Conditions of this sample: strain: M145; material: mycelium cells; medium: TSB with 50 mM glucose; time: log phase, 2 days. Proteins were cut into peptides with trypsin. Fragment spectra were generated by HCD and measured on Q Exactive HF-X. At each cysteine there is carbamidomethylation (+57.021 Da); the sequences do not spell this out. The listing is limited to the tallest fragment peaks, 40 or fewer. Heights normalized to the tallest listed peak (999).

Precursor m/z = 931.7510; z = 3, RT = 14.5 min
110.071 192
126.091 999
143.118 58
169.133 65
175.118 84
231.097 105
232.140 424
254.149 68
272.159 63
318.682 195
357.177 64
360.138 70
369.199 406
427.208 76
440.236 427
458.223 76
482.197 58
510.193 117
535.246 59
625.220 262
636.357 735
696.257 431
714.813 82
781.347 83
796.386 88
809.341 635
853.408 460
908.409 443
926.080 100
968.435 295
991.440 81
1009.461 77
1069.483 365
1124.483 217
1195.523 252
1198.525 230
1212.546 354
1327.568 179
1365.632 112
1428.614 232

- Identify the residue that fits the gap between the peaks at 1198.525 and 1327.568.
  Gap 129.043: glutamate (E), residue mass 129.043.

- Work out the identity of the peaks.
  175.12: y1 | 232.14: y2 | 369.20: y3 | 440.24: y4 | 636.36: y6 | 318.68: y6++ | 796.39: y7 | 853.41: y8 | 427.21: y8++ | 968.44: y9 | 1069.48: y10 | 535.25: y10++ | 1198.53: y11 | 1327.57: y12 | 1428.61: y13 | 714.81: y13++ | 510.19: b4 | 625.22: b5 | 696.26: b6 | 809.34: b7 | 908.41: b8 | 1009.46: b9 | 1124.48: b10 | 1195.52: b11 | 1365.63: b12 | 991.44: b9-H2O | 231.10: a2 | 482.20: a4 | 781.35: a7 | 926.08: parent-NH3+++ | 254.15: K(ac)T-H2O internal | 272.16: K(ac)T internal | 357.18: DAK(ac) internal | 360.14: TEE internal | 458.22: TDAK(ac) internal | 110.07: imm. H | 126.09: imm. K(ac)-NH3 | 143.12: imm. K(ac)

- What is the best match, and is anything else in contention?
  (ac)-SENHDAIVTDAK(ac)TEETDGCPVAHGR
Estimated probability: 99%

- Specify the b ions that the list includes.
  b4, b5, b6, b7, b8, b9, b10, b11 and b12.

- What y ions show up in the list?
  y1, y2, y3, y4, y6, y7, y8, y9, y10, y11, y12 and y13.

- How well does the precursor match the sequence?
  The calculated m/z equals 931.7509; accordingly, the error equals +0.1 ppm.

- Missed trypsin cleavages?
  No missed cleavages.